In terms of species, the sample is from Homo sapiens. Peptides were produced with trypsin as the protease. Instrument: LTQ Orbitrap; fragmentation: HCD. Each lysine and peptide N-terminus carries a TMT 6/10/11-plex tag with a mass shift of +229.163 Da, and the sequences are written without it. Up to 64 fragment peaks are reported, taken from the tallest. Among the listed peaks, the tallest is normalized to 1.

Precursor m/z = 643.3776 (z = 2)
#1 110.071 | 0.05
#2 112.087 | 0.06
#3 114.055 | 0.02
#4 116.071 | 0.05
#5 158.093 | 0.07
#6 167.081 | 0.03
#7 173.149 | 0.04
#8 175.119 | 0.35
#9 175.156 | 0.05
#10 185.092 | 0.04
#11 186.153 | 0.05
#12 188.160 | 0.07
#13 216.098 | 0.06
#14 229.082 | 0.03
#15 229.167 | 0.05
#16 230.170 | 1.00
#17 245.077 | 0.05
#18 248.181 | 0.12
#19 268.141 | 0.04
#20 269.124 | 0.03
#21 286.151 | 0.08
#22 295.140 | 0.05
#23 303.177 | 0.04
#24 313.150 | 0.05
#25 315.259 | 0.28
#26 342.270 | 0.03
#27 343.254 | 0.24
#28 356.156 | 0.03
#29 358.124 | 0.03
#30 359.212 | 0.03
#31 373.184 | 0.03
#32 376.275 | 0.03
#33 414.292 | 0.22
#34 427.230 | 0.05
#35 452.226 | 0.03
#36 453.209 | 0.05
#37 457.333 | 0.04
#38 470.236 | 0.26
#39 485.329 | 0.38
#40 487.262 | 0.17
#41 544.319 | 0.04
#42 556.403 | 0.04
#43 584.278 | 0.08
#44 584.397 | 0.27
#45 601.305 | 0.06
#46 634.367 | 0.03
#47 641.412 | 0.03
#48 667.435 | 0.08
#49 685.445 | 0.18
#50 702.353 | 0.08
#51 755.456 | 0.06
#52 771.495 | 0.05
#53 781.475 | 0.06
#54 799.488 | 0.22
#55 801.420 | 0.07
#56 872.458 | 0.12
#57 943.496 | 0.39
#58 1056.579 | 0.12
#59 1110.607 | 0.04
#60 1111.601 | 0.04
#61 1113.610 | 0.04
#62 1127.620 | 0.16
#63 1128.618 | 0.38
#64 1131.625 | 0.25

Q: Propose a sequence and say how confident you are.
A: IAAVTNPSQR (prob. 0.99)

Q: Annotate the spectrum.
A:
tag ion: 230.170
y9: 943.496
b3: 485.329
y1: 175.119
a1: 315.259
b4: 584.397
y4-NH3: 470.236
b1: 343.254
b6: 799.488
b2: 414.292
b5: 685.445
y4: 487.262
y8: 872.458
b5-H2O: 667.435
y5-NH3: 584.278
y6: 702.353
y2-NH3: 286.151
y1-NH3: 158.093
y7: 801.420
int(TN): 216.098
imm. R-NH3: 112.087
b6-H2O: 781.475
y5: 601.305
int(TNP): 313.150
int(TNP-H2O): 295.140
a6: 771.495
a4: 556.403
y2: 303.177
a3: 457.333
int(PS): 185.092
y3-NH3: 373.184
prec-H2O²⁺: 634.367
int(PS-H2O): 167.081

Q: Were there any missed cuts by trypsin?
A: Count: 0.

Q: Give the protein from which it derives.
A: Unconventional myosin-Ig (MYO1G, B0I1T2), residues 119 to 128.

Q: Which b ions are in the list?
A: b1, b2, b3, b4, b5 and b6.

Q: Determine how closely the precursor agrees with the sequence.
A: By calculation the m/z is 643.3749, which means an error of +4.2 ppm.